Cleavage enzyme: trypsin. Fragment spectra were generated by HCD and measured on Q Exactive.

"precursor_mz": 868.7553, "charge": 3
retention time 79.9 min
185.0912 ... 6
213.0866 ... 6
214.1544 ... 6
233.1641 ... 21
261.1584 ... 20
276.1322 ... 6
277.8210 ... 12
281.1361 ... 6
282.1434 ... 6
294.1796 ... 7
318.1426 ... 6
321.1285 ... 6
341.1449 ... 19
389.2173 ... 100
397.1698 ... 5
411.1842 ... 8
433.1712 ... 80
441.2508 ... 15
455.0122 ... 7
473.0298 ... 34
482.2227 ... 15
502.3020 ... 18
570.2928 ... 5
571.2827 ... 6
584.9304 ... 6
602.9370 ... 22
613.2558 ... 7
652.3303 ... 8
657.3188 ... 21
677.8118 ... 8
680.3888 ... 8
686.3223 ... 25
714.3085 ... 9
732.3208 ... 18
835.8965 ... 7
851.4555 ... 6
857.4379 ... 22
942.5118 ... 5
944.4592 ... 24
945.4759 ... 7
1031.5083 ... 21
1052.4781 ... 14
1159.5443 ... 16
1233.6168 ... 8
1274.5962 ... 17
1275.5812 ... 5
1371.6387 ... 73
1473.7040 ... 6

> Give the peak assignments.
{"294.1796": "y_2", "441.2508": "y_3", "570.2928": "y_4", "657.3188": "y_5", "857.4379": "y_7", "944.4592": "y_8", "1159.5443": "y_10", "1274.5962": "y_11", "1371.6387": "y_12", "686.3223": "y_12++", "835.8965": "y_15++", "261.1584": "b_2", "389.2173": "b_3", "502.3020": "b_4", "1031.5083": "b_9", "1233.6168": "b_11", "571.2827": "y_10-H2O++", "677.8118": "y_12-NH3++", "233.1641": "a_2", "185.0912": "DP-CO internal", "213.0866": "DP internal", "276.1322": "FQ internal", "318.1426": "PGY internal", "341.1449": "PDQ internal", "433.1712": "PGYD internal"}

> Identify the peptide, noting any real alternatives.
#1 LFQIPGYDPTTPDQSSSISEFFK (prob. 99%)

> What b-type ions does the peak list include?
b2, b3, b4, b9 and b11.

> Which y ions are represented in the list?
y2, y3, y4, y5, y7, y8, y10, y11, y12 and y15.

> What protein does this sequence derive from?
Ribosomal RNA-processing protein 12 (RRP12, Q12754), residues 865 to 887.

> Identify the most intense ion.
The signal at m/z 389.2173 is annotated b_3: the first 3 residues (LFQ), charge 1+.